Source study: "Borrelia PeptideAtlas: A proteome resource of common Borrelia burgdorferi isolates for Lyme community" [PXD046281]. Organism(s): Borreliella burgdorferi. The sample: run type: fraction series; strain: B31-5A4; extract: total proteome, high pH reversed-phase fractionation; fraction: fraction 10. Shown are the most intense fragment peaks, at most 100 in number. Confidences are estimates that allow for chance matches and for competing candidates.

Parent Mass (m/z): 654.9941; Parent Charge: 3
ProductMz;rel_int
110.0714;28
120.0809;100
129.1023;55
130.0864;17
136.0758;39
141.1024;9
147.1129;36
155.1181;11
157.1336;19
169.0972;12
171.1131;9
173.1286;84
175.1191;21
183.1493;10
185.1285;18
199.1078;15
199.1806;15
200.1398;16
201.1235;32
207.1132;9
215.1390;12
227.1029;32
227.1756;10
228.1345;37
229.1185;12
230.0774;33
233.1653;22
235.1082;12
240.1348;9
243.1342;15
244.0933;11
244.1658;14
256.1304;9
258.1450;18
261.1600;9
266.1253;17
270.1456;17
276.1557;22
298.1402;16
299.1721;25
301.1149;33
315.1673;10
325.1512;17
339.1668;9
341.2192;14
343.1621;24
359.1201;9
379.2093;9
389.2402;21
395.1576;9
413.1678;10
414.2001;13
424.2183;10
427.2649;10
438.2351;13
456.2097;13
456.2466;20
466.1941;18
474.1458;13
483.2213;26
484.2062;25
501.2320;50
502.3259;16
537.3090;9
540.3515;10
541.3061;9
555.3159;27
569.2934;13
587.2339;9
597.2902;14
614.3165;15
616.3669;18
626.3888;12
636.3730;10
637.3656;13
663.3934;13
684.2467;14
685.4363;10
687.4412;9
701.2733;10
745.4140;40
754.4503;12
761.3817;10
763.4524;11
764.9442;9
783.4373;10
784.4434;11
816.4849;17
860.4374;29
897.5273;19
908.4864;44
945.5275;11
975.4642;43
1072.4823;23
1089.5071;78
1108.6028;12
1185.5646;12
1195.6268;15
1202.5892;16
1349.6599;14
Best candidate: SLNN(deam)AIFLNDDENLLEK [tentative]; or SLN(deam)NAIFLNDDENLLEK [tentative]
These differ only in where the modification sits.
Ion assignments (best match): {"y1": 147.11, "y2": 276.16, "y3": 389.24, "y4": 502.33, "y5": 616.37, "y6": 745.41, "y7": 860.44, "y8": 975.46, "y9": 1089.51, "y10": 1202.59, "y11": 1349.66, "b2": 201.12, "b3": 315.17, "b5": 501.23, "b6": 614.32, "b7": 761.38, "y1-H2O": 129.10, "y1-NH3": 130.09, "y2-H2O": 258.15, "y9-NH3": 1072.48, "y10-NH3": 1185.56, "b3-NH3": 298.14, "b4-NH3": 413.17, "b5-H2O": 483.22, "b5-NH3": 484.21, "b6-NH3": 597.29, "a2": 173.13, "int AI-CO": 157.13, "int AI": 185.13, "int LL-CO": 199.18, "int LN-CO": 200.14, "int LE-CO": 215.14, "int LL": 227.18, "int LN": 228.13, "int NN(deam)": 230.08, "int IF-CO": 233.17, "int LE": 243.13, "int EN": 244.09, "int IF": 261.16, "int NN(deam)A": 301.11, "int NLL": 341.22, "int LNN(deam)": 343.16, "int DEN": 359.12, "int LNN(deam)A": 414.20, "int NDDE": 474.15, "F immonium": 120.08}